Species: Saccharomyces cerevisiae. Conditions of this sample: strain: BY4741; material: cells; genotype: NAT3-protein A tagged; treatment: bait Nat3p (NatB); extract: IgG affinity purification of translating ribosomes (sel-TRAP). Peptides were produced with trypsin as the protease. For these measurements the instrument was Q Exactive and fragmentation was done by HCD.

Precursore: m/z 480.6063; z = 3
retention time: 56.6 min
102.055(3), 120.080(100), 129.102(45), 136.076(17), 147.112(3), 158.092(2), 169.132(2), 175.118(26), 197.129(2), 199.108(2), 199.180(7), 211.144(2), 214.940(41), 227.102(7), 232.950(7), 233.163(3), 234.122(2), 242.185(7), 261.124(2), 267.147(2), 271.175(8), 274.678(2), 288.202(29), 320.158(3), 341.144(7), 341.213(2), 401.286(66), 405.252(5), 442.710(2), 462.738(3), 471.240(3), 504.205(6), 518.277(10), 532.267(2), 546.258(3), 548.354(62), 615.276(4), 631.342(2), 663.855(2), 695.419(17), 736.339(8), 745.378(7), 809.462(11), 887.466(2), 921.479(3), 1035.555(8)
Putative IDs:
1) IKYPENFFILR (confidence 60%)
2) IKYPENFFLLR (confidence 40%)
What each peak is for the leading candidate:
  102.055 imm. E
  120.080 imm. F
  136.076 imm. Y
  158.092 y_1-NH3+
  175.118 y_1+
  199.108 PE-CO internal
  227.102 PE internal
  242.185 b_2+
  261.124 YP internal
  271.175 y_2-NH3+
  274.678 y_4++
  288.202 y_2+
  341.144 PEN internal
  401.286 y_3+
  405.252 b_3+
  504.205 YPEN internal
  518.277 y_8++
  548.354 y_4+
  631.342 b_5+
  663.855 y_10++
  695.419 y_5+
  745.378 b_6+
  809.462 y_6+
  921.479 y_7-NH3+
  1035.555 y_8+